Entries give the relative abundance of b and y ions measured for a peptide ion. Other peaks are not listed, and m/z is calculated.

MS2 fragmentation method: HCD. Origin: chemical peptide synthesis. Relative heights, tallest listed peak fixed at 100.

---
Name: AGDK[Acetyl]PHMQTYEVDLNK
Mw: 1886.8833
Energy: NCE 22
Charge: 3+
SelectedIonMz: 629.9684
mzs: [129.066, 147.113, 244.093, 261.156, 374.240, 414.198, 440.724, 454.208, 489.267, 491.248, 504.732, 586.264, 588.335, 620.798, 648.310, 650.785, 689.327, 700.319, 717.378, 737.853, 757.833, 822.906, 871.396, 880.420, 907.409, 908.930, 981.489, 1008.457, 1109.547, 1171.520, 1240.588]
intensities: [11, 3, 7, 3, 6, 19, 4, 8, 5, 2, 11, 8, 12, 5, 3, 14, 5, 4, 19, 100, 9, 20, 3, 63, 3, 36, 7, 5, 1, 1, 2]
annotation: ["b2", "y1", "b3", "y2", "y3", "b4", "y7++", "b8++", "y4", "y8++", "b9++", "b10++", "y5", "y10++", "b6", "b11++", "y11++", "b12++", "y6", "y12++", "b13++", "y13++", "b15++", "y14++", "b8", "y15++", "y8", "b9", "y9", "b10", "y10"]

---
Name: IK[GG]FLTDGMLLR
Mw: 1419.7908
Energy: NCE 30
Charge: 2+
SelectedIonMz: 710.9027
mzs: [175.119, 288.203, 356.229, 401.287, 503.298, 589.349, 616.382, 654.361, 704.376, 805.424, 832.456, 918.508, 1065.576, 1133.602]
intensities: [7, 2, 16, 3, 14, 18, 5, 24, 12, 32, 2, 33, 100, 2]
annotation: ["y1", "y2", "b2", "y3", "b3", "y5", "b4", "y10++", "y6", "y7", "b6", "y8", "y9", "b9"]

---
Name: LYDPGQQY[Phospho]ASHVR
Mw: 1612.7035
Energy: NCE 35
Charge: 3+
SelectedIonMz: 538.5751
mzs: [175.119, 274.187, 277.155, 392.182, 411.246, 470.705, 498.278, 563.245, 569.315, 611.772, 812.345, 940.404, 1125.484]
intensities: [41, 18, 34, 15, 15, 5, 25, 16, 31, 100, 47, 23, 29]
annotation: ["y1", "y2", "b2", "b3", "y3", "y7++", "y4", "y9++", "y5", "y10++", "y6", "y7", "y9"]

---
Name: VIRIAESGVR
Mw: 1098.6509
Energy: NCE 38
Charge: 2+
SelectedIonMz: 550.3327
mzs: [175.119, 213.160, 274.187, 331.209, 341.716, 369.261, 385.232, 413.743, 418.241, 444.257, 482.345, 500.799, 547.283, 553.382, 618.321, 682.425, 731.405, 769.457, 826.478, 925.547]
intensities: [100, 30, 3, 5, 1, 31, 2, 2, 58, 17, 4, 11, 15, 9, 47, 25, 52, 5, 43, 11]
annotation: ["y1", "b2", "y2", "y3", "b6++", "b3", "b7++", "b8++", "y4", "y8++", "b4", "y9++", "y5", "b5", "y6", "b6", "y7", "b7", "b8", "b9"]

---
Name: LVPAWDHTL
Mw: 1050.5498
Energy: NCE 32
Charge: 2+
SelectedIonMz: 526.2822
mzs: [132.102, 213.160, 233.150, 370.208, 420.206, 485.235, 671.315, 742.352, 839.405]
intensities: [6, 21, 13, 21, 100, 10, 33, 36, 56]
annotation: ["y1", "b2", "y2", "y3", "y7++", "y4", "y5", "y6", "y7"]

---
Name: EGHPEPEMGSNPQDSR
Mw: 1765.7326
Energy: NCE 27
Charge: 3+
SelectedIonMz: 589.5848
mzs: [175.119, 262.151, 301.648, 324.130, 358.670, 377.178, 388.664, 454.184, 482.695, 496.217, 505.237, 526.211, 550.226, 583.233, 602.289, 647.278, 716.332, 776.321, 803.364, 860.386, 907.361, 964.383, 991.426, 1051.415, 1165.458]
intensities: [2, 18, 70, 8, 7, 7, 3, 6, 13, 2, 10, 6, 11, 3, 100, 2, 15, 36, 6, 13, 13, 12, 3, 11, 13]
annotation: ["y1", "y2", "y5++", "b3", "y6++", "y3", "b7++", "b8++", "b9++", "y9++", "y4", "b10++", "b5", "b11++", "y5", "b6", "y6", "b7", "y7", "y8", "b8", "b9", "y9", "b10", "b11"]

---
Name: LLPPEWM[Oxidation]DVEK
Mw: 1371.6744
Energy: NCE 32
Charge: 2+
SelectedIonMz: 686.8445
mzs: [147.113, 227.175, 276.155, 375.224, 490.251, 525.234, 573.760, 637.286, 823.365, 952.408, 1049.461, 1146.514]
intensities: [9, 5, 4, 5, 1, 25, 100, 1, 4, 3, 12, 8]
annotation: ["y1", "b2", "y2", "y3", "y4", "y8++", "y9++", "y5", "y6", "y7", "y8", "y9"]

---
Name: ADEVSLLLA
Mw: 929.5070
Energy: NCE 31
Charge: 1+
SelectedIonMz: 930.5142
mzs: [187.071, 203.139, 316.114, 415.182, 502.214, 615.298, 728.383]
intensities: [36, 15, 100, 40, 32, 64, 44]
annotation: ["b2", "y2", "b3", "b4", "b5", "b6", "b7"]